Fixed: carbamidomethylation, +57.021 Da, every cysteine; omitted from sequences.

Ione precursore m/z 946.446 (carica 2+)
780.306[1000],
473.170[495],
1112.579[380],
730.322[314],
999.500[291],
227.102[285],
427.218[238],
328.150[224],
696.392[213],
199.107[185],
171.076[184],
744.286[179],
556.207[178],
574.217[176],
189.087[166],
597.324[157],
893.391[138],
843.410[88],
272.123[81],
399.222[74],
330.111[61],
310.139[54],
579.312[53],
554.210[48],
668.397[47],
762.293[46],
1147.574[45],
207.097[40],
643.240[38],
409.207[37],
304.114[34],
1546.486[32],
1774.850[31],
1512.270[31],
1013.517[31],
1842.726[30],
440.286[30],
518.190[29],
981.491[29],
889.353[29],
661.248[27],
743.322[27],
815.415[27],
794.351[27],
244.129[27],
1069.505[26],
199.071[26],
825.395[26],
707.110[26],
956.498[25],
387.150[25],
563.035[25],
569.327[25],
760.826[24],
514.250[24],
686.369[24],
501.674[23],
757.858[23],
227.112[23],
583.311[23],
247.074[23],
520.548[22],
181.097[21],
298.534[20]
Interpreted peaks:
ion	m/z
y2	207.097
y5	554.210
y7	780.306
y8	893.391
b6	597.324
b7	696.392
b10	999.500
b11	1112.579
y2-H2O	189.087
y7-H2O	762.293
b6-H2O	579.312
b10-H2O	981.491
a6	569.327
a7	668.397
int. STD	304.114
int. PTE-H2O	310.139
int. PTE	328.150
int. VPTE	427.218
int. PEMD	473.170
int. PTEVS	514.250
int. PEMDT	574.217
int. PEMDTS	661.248
Assignment: LGVPTEVSTDIPEMDTST
Assignment confidence: 0.90
Modified residues: none; Formula: C79H130N18O33S; Theoretical neutral mass: 1890.8768 Da; Matched intensity: 61%; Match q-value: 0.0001; Neutral mass: 1890.877 Da; Residues the ladder does not order: L1-E6, S8-D10, P12-E13, M14-T16, S17-T18

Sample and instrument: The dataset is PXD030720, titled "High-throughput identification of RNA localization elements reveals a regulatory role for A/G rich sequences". The analysed material came from Mus musculus. Experimental condition: material: RNA pull-down eluate from differentiated neuronal cell lysate; extract: desthiobiotinylated RNA affinity purification. Protease: trypsin. What were the spectra measured on? Q Exactive HF. Processing: isotope clusters collapsed and converted to charge 1; other peaks left as measured.